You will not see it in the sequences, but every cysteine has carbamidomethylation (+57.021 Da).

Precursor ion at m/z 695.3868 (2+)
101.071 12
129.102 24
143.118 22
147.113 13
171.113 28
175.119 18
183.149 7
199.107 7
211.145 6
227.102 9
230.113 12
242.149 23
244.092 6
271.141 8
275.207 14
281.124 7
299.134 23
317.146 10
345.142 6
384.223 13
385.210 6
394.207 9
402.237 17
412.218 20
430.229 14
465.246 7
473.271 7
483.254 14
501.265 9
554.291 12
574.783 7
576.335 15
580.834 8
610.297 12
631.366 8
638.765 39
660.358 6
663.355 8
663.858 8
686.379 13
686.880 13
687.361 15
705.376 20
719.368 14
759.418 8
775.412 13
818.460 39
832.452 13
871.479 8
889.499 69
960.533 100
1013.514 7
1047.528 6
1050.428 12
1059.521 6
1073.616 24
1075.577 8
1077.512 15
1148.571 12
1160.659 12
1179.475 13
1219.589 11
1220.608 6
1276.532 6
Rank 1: AGTSLAALETAEKK
Confidence in the match: secure, 99%
Next best: none found
Modifications: none | Molecular formula: C59H104N16O22 | Monoisotopic mass: 1388.7511 Da | Mass error: +5.7 ppm | Intensity explained: 56% | Backbone bonds with an ion: 9 of 13 | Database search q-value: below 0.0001 | Order not fixed by the main ion series: A1-T3, T10-E12
Explained peaks:
101.071 12 a2
129.102 24 y1-H2O
143.118 22 none
147.113 13 y1
171.113 28 none
175.119 18 none
183.149 7 none
199.107 7 none
211.145 6 none
227.102 9 none
230.113 12 b3
242.149 23 none
244.092 6 none
271.141 8 none
275.207 14 y2
281.124 7 none
299.134 23 b4-H2O
317.146 10 b4
345.142 6 none
384.223 13 none
385.210 6 internal-AALE
394.207 9 none
402.237 17 a5
412.218 20 b5-H2O
430.229 14 b5
465.246 7 none
473.271 7 a6
483.254 14 b6-H2O
501.265 9 b6
554.291 12 b7-H2O
574.783 7 none
576.335 15 y5
580.834 8 y11 2+
610.297 12 none
631.366 8 none
638.765 39 none
660.358 6 none
663.355 8 none
663.858 8 none
686.379 13 prec-H2O 2+
686.880 13 prec-H2O 2+ 13C
687.361 15 y6-H2O
705.376 20 y6
719.368 14 none
759.418 8 none
775.412 13 none
818.460 39 y7
832.452 13 none
871.479 8 y8-H2O
889.499 69 y8
960.533 100 y9
1013.514 7 none
1047.528 6 none
1050.428 12 none
1059.521 6 none
1073.616 24 y10
1075.577 8 none
1077.512 15 none
1148.571 12 none
1160.659 12 y11
1179.475 13 none
1219.589 11 none
1220.608 6 none
1276.532 6 none
Probable co-eluting peptide: AVAAGM(+15.99)NPMDLKR, 2+, precursor 695.35. Ions: b2 171.113, y1 175.119, b3 242.149, y6 759.418, y9 1077.512, y11 1219.589

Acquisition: The digestion used trypsin. Acquired on Orbitrap Exploris 480 with HCD.